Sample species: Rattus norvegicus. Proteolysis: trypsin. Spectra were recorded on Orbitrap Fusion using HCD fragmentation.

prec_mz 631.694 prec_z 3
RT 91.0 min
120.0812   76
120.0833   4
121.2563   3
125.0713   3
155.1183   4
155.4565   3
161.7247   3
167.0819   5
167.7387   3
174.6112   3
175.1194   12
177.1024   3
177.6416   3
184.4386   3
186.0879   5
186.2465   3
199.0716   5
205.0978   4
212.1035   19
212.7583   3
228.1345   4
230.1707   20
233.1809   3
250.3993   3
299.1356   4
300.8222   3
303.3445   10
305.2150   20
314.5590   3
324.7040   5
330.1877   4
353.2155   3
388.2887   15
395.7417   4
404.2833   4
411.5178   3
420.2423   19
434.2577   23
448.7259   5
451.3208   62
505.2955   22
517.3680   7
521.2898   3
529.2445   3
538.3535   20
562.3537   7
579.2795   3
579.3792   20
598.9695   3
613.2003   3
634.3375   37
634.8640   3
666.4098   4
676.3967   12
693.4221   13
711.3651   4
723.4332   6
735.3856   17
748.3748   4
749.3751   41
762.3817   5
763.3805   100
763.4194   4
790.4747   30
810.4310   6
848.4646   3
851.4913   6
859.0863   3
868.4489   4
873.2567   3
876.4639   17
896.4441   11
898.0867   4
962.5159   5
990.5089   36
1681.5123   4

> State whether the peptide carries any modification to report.
Yes, the peptide has a TMTpro tag on the N-terminus and a TMTpro tag on K11.

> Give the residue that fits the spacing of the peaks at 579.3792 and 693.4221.
The residue matching the gap of 114.0429 is asparagine (N), residue mass 114.0429.

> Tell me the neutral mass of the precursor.
In daltons, 1892.060, from (m/z − 1.00728) × 3.

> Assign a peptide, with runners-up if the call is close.
(+304.21)-EAEEINLPNQK(+304.21)
Reliability: 99%

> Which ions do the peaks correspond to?
212.1035 is internal PN, 228.1345 is internal IN, 305.2150 is whole tag, 395.7417 is y_4^2, 434.2577 is b_1, 451.3208 is y_1, 505.2955 is b_2, 562.3537 is y_2-NH3, 579.3792 is y_2, 634.3375 is b_3, 676.3967 is y_3-NH3, 693.4221 is y_3, 735.3856 is a_4, 763.3805 is b_4, 790.4747 is y_4, 848.4646 is a_5, 876.4639 is b_5, 962.5159 is a_6, 990.5089 is b_6

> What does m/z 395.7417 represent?
That's y_4^2 at m/z 395.7417, in other words the last 4 residues (PNQK), charge 2+.